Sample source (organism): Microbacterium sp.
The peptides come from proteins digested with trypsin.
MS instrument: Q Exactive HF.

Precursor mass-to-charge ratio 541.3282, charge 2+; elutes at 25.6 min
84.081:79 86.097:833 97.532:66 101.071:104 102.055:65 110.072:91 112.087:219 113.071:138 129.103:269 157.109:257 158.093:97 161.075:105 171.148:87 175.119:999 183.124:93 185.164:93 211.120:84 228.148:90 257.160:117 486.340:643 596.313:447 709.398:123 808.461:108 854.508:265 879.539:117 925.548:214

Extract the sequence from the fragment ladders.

The precursor sits at m/z 541.3282 with charge 2+, so the neutral mass is 1080.642 Da.

Series: y; read from: C-terminus; start: water plus a proton (19.018):
y1 175.119: +156.101 = R
y 486.340: +311.221 = an open gap
y 854.508: +368.168 = an open gap
y 925.548: +71.040 = A
Gap between the last y ion and the whole peptide (MH+): 156.10 = R

b ions: N-terminus first, starting mass one proton (1.007):
b2 228.148: +227.141 = a gap consistent with A + R, or L/I + N, or Q + V
b 596.313: +368.165 = an open gap
b 709.398: +113.085 = L/I
b 808.461: +99.063 = V
Final b -> MH+ less water: 255.18 = a gap consistent with R + V

The complement of y 175.119 lies 99.08 from b 808.461: V

Combined: RA(368.165 Da)LVVR. These steps give only the mass of each gap. L is written for L/I.

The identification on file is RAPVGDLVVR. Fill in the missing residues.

368.165: PVGD, 368.170 by calculation
The peptide's calculated mass is 1080.640 Da.

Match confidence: near certain
Explained peaks:
175.119  y1
86.097  imm. L/I
486.340  y4
596.313  b6
854.508  y8
157.109  y1-H2O
112.087  imm. R-NH3
925.548  y9
709.398  b7
257.160  y2-NH3
808.461  b8
158.093  y1-NH3
228.148  b2
211.120  b2-NH3